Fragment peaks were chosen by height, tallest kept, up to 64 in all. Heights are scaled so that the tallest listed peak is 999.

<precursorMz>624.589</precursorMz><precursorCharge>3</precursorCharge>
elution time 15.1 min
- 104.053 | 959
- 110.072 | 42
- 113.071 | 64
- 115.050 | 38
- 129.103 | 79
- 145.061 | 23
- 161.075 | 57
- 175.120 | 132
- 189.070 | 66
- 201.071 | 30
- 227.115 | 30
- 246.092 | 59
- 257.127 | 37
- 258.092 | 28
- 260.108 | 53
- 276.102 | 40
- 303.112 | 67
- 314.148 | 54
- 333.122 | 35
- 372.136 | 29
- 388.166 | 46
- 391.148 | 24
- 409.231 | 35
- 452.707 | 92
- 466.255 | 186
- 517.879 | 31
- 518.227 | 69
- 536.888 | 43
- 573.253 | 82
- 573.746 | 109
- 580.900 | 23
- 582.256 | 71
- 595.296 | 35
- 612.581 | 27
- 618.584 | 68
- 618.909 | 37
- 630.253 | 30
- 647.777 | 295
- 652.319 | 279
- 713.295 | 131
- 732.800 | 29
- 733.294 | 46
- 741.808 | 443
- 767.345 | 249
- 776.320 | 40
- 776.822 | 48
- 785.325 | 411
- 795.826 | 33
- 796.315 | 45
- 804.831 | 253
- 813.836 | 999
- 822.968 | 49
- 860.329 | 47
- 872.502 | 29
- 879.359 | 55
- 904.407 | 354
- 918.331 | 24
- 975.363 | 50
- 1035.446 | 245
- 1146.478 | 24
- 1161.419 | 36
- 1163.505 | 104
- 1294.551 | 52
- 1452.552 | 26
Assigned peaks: y1 175.120, y3 409.231, y4 466.255, y5 595.296, y6 652.319, y7 767.345, y8 904.407, y8(2+) 452.707, y9 1035.446, y9(2+) 518.227, y10 1163.505, y10(2+) 582.256, y11 1294.551, y11(2+) 647.777, y12(2+) 713.295, y13(2+) 741.808, y14(2+) 785.325, y15(2+) 813.836, y16(2+) 879.359, b2 115.050, b3 246.092, b4 303.112, y10-17 1146.478, y10-18(2+) 573.253, y10-17(2+) 573.746, y13-18(2+) 732.800, y13-17(2+) 733.294, y14-18(2+) 776.320, y15-18(2+) 804.831, b5-18 372.136, precursor-18(3+) 618.584, precursor-17(3+) 618.909, internal GS 145.061, internal GM-28 161.075, internal GM 189.070, internal MGS-18 258.092, internal MQ 260.108, internal MGS 276.102, internal GMGS 333.122, internal MMQ 391.148, immonium M 104.053, immonium H 110.072, y14-18(2+)+i 776.822
Peptide call: GGMGSGMMQMHDGEGPHR - 99%
Chemical formula: C72H114N26O25S4 | Monoisotopic mass: 1870.7331 Da | Share of listed intensity explained: 89% | Cleavages seen: 15 of 17 | Protein: Zinc resistance-associated protein homolog (DVU_3384, Q725P0) | Protein positions: 152-169 | Species: Nitratidesulfovibrio vulgaris

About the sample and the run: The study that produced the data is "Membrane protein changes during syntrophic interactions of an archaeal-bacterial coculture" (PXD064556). Species listed for the study: Nitratidesulfovibrio vulgaris str. Hildenborough and Methanococcus maripaludis S2. Sample details: material: whole cells; medium: CCMA medium, anaerobic, 37 °C; time: stationary phase. Proteins were cut into peptides with trypsin. The peptide ions were fragmented by HCD; the mass spectrometer was Orbitrap Exploris 480.